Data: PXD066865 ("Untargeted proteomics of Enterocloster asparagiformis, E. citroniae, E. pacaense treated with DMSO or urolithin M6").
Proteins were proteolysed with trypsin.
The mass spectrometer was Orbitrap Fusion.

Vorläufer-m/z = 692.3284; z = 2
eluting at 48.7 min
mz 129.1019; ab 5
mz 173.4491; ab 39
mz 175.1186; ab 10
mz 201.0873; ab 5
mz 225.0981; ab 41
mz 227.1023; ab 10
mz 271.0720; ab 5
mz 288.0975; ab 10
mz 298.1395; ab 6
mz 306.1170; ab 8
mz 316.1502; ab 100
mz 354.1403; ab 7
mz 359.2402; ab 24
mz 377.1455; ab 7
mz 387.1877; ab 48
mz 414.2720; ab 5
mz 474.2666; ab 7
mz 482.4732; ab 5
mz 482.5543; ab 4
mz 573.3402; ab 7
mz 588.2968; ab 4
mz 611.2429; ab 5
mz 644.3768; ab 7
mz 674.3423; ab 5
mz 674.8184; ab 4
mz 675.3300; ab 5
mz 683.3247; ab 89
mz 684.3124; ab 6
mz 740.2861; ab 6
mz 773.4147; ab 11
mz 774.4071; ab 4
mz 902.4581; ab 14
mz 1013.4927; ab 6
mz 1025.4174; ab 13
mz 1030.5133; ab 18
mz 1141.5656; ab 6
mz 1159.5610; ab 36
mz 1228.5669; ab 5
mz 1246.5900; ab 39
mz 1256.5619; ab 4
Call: HSEQEEAVDIAR
Assignment confidence: very high
Mods: none
Formula: C56H90N18O23
Monoisotopic mass: 1382.6426 Da
Share of listed intensity explained: 54%
Backbone bonds with an ion: 10 of 11
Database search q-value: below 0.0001
Species: [Clostridium] asparagiforme
Order not shown by the fragments: I10-A11
Peak assignments: {"y1 +R": 175.1186, "y3 +IA": 359.2402, "y4 +D": 474.2666, "y5 +V": 573.3402, "y6 +A": 644.3768, "y7 +E": 773.4147, "y8 +E": 902.4581, "y9 +Q": 1030.5133, "y10 +E": 1159.5610, "y11 +S": 1246.5900, "b2 +HS": 225.0981, "b3 +E": 354.1403, "b5 +QE": 611.2429, "b6 +E": 740.2861, "b9 +AVD": 1025.4174, "y9-NH3": 1013.4927, "parent-H2O^2": 683.3247, "int(EA)": 201.0873}